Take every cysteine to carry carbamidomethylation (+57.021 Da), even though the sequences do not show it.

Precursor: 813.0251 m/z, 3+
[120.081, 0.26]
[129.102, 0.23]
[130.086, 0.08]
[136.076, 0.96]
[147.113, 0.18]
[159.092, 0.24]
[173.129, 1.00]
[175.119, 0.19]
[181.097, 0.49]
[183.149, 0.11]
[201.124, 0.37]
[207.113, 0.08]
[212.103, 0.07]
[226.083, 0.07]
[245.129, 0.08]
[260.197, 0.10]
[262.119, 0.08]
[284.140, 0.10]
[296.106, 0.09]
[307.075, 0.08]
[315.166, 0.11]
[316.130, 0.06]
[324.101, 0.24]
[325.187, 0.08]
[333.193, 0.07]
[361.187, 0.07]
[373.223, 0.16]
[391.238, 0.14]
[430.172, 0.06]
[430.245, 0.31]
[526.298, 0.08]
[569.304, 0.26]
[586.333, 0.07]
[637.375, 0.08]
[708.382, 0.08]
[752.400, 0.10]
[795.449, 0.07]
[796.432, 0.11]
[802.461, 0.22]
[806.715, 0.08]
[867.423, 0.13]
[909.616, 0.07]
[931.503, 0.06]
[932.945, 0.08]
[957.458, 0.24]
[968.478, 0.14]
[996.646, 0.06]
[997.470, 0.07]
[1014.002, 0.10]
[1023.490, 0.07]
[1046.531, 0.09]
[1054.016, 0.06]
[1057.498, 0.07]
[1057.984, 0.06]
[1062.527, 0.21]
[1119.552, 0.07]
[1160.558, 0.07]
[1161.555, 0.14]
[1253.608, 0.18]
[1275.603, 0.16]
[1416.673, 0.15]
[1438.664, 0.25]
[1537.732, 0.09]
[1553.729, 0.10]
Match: YCWENFVYNDDEPFKPWK (0.99)
Molecular formula: C116H149N25O32S
Precursor mass error: +0.6 ppm
Bonds covered: 11 of 17
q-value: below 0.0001
From protein: DNA dC->dU-editing enzyme APOBEC-3F (APOBEC3F, Q8IUX4)
Location: 338-355
Species: Homo sapiens
Identified fragments:
ion	m/z
immonium F	120.081
y1-H2O	129.102
y1-NH3	130.086
immonium Y	136.076
y1	147.113
immonium W	159.092
y3-NH3^2	207.113
a2	296.106
b2	324.101
y2	333.193
int NFV	361.187
int PFK	373.223
int WEN	430.172
y3	430.245
y6	802.461
y7	931.503
y8	1046.531
y9	1161.555
y10	1275.603
y11	1438.664
y12	1537.732

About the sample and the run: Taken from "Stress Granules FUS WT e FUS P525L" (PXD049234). The specimen is from Homo sapiens. The study characterises the protein content of stress granules in a neural human cell model carrying wild-type FUS or the ALS-linked FUS P525L mutant. Stress granules induced by arsenite were immunoprecipitated through GFP-tagged G3BP1, with beads-only controls, in triplicate. Recorded for this sample: material: stress granule immunoprecipitate; genotype: FUS P525L; treatment: anti-GFP pull-down (GFP-G3BP1); stress: sodium arsenite 0.5 mM. Proteins were cut into peptides with trypsin. Instrument: Orbitrap Exploris 480; fragmentation: HCD.